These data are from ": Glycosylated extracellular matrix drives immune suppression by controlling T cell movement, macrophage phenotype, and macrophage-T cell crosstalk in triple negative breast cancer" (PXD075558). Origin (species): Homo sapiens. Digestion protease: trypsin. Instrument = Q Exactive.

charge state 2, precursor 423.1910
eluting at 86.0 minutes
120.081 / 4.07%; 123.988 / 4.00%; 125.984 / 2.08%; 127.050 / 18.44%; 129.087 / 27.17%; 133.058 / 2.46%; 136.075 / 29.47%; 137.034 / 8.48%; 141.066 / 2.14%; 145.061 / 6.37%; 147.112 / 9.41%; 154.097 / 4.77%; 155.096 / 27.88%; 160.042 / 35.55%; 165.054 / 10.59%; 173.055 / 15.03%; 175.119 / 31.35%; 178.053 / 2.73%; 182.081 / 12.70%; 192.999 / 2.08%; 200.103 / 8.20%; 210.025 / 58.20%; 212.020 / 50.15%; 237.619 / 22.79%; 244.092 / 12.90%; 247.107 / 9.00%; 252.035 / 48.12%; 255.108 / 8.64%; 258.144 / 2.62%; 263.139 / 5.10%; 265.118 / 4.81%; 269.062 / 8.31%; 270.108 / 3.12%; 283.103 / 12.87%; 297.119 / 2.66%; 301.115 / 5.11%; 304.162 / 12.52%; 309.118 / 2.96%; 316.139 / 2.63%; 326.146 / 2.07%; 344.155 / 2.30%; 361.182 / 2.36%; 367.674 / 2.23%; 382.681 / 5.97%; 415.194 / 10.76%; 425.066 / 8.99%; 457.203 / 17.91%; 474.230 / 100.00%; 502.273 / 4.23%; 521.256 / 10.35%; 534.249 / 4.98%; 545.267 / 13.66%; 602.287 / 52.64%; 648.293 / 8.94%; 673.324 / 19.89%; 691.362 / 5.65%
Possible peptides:
  GDAGAP(ox)GER (highly likely)
Mass error: -0.1 ppm; Bond coverage: 7 of 8; Species: Homo sapiens; Neutral mass: 844.367 Da
Annotation: 175.12 [y1]; 304.16 [y2]; 361.18 [y3]; 474.23 [y4]; 237.62 [y4²⁺]; 545.27 [y5]; 602.29 [y6]; 673.32 [y7]; 173.06 [b2]; 244.09 [b3]; 301.12 [b4]; 344.16 [y3-NH3]; 457.20 [y4-NH3]; 283.10 [b4-H2O]; 145.06 [a2]; 200.10 [int AGA]